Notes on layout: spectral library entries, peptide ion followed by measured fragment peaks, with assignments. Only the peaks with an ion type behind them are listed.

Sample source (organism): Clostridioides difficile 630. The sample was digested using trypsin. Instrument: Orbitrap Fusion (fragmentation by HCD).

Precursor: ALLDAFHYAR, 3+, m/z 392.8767
157.134   100 = a2
159.076   13 = int(DA-CO)
175.119   32 = y1
185.128   17 = b2
187.070   9 = int(DA)
201.123   15 = int(LD-CO)
229.117   41 = int(LD)
235.108   6 = int(YA)
246.157   14 = y2
257.140   6 = int(FH-CO)
273.135   15 = int(HY-CO)
273.643   67 = y4(2+)
285.134   16 = int(FH)
300.155   14 = int(LDA)
301.129   18 = int(HY)
334.141   28 = int(DAF)
347.176   7 = y5(2+)
356.173   15 = int(AFH)
382.695   12 = y6(2+)
409.219   62 = y3
440.204   7 = y7(2+)
471.200   11 = int(DAFH)
529.250   9 = y4-NH3
546.279   82 = y4
693.350   37 = y5
764.379   41 = y6
879.404   42 = y7
Confidence: very high

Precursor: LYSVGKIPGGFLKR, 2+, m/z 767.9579
159.111   3 = int(SV-CO)
175.119   9 = y1
186.124   16 = int(GK)
187.107   2 = int(SV)
244.129   1 = int(SVG)
249.160   19 = a2
251.101   3 = int(YS)
277.155   17 = b2
285.193   4 = int(VGK)
286.188   1 = y2-NH3
299.207   2 = int(GKI)
303.212   2 = y2
346.176   18 = b3-H2O
359.169   2 = int(PGGF)
364.187   15 = b3
372.223   3 = b7-H2O(2+)
387.732   3 = y7(2+)
398.275   3 = int(VGKI)
407.191   2 = int(YSVG)
445.244   6 = b4-H2O
472.254   3 = int(PGGFL)
502.267   1 = b5-H2O
520.278   2 = b5
600.348   3 = int(PGGFLK)
629.885   3 = y12(2+)
648.376   5 = b6
677.410   3 = y6
711.416   3 = y13(2+)
733.461   2 = a7
743.446   6 = b7-H2O
757.438   6 = y7-NH3
761.457   11 = b7
774.463   100 = y7
870.524   2 = y8-NH3
887.546   26 = y8
1015.643   7 = y9
1072.664   35 = y10
1171.731   6 = y11
1258.763   12 = y12
Confidence: very high

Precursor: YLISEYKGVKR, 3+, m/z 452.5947
173.126   7 = int(IS-CO)
175.119   38 = y1
189.087   12 = int(SE-CO)
199.180   23 = int(LI-CO)
201.123   12 = int(IS)
217.081   19 = int(SE)
227.174   7 = int(LI)
249.159   92 = a2
277.154   30 = b2
292.164   9 = int(YK)
375.735   20 = y6(2+)
431.252   26 = y7-H2O(2+)
459.304   100 = y4
474.768   8 = y8-H2O(2+)
483.772   80 = y8(2+)
540.315   33 = y9(2+)
587.402   45 = y5
750.462   46 = y6
879.509   21 = y7
966.535   68 = y8
Confidence: very high

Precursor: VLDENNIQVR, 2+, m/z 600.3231
175.119   14 = y1
185.165   55 = a2
201.123   4 = int(LD-CO)
213.159   14 = b2
217.082   3 = int(DE-CO)
228.134   1 = int(NI)
229.093   1 = int(NN)
229.118   5 = int(LD)
242.149   1 = int(IQ)
244.093   2 = int(EN)
245.077   5 = int(DE)
257.160   1 = y2-NH3
274.187   8 = y2
328.187   7 = b3
341.109   1 = int(DEN-H2O)
342.178   1 = int(NNI)
359.121   2 = int(DEN)
384.234   1 = y3-H2O
385.218   4 = y3-NH3
402.246   18 = y3
473.161   4 = int(DENN)
515.330   11 = y4
612.346   2 = y5-NH3
629.373   13 = y5
685.315   1 = b6
726.391   3 = y6-NH3
743.416   28 = y6
854.450   5 = y7-H2O
855.438   5 = y7-NH3
872.459   30 = y7
969.473   3 = y8-H2O
970.463   10 = y8-NH3
987.485   100 = y8
1083.547   2 = y9-NH3
1100.570   14 = y9
Confidence: very high

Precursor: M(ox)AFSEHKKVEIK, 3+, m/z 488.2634
147.113   100 = y1
155.082   18 = b2-CH4SO
191.085   73 = a2
219.081   16 = b2
260.197   81 = y2
371.227   16 = y3-H2O
441.285   28 = y7(2+)
466.933   35 = precursor-CH4SO(3+)
467.266   35 = precursor-CH4SO(3+) M+1
549.323   42 = y9(2+)
616.407   27 = y5
622.851   27 = y10(2+)
658.377   19 = y11(2+)
744.503   29 = y6
Confidence: very high